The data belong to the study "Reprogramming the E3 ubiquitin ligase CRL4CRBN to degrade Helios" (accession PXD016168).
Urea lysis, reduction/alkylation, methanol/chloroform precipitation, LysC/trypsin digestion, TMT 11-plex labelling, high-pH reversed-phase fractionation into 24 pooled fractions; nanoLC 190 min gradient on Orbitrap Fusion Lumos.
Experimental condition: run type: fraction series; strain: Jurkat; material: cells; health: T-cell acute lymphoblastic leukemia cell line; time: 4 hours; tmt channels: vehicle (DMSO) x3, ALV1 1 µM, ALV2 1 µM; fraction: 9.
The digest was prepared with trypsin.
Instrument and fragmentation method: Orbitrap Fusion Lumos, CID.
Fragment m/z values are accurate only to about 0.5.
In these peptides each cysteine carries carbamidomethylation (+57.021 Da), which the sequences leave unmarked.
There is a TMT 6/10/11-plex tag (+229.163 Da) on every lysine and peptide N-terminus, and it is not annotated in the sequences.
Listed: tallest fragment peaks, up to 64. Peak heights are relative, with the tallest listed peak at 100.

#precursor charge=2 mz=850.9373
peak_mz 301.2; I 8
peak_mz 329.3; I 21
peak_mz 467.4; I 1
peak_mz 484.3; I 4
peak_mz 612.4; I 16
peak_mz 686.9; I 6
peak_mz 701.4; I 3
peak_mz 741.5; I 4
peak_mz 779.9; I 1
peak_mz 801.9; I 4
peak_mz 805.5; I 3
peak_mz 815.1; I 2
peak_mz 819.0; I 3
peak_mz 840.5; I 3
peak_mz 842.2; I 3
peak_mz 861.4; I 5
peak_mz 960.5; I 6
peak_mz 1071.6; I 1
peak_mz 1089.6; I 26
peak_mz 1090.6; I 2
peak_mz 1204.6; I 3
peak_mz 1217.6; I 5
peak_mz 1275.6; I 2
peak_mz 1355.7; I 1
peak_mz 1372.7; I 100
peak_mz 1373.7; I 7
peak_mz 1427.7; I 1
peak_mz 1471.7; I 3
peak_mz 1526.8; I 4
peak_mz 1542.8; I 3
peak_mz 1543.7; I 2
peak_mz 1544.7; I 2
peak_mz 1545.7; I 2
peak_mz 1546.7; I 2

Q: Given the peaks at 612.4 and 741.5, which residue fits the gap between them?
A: A residue mass of 129.0, that of glutamate (E), matches the observed gap of 129.1.

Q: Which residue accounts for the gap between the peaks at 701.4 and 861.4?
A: A gap of 160.0 fits cysteine (C) with carbamidomethylation, residue mass 160.0.

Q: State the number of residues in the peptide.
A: It has 13 residues.

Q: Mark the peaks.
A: y4 484.3; y6 701.4; y7 861.4; y8 960.5; y9 1089.6; y10 1204.6; y11 1275.6; y12 1372.7; y12^2 686.9; b1 329.3; b4 612.4; b5 741.5; b6 840.5; b9 1217.6; b11 1427.7; b12 1526.8; y4-17 467.4; y9-18 1071.6; y12-17 1355.7; a1 301.2; y9+i 1090.6; y12+i 1373.7

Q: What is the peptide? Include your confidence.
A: VPADEVCGCPLVR
Probability correct: 99%

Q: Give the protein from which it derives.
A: CXXC-type zinc finger protein 1 (CXXC1, Q9P0U4), residues 558 to 570.

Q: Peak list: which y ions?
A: y4, y6, y7, y8, y9, y10, y11 and y12.

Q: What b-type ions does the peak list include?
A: b1, b4, b5, b6, b9, b11 and b12.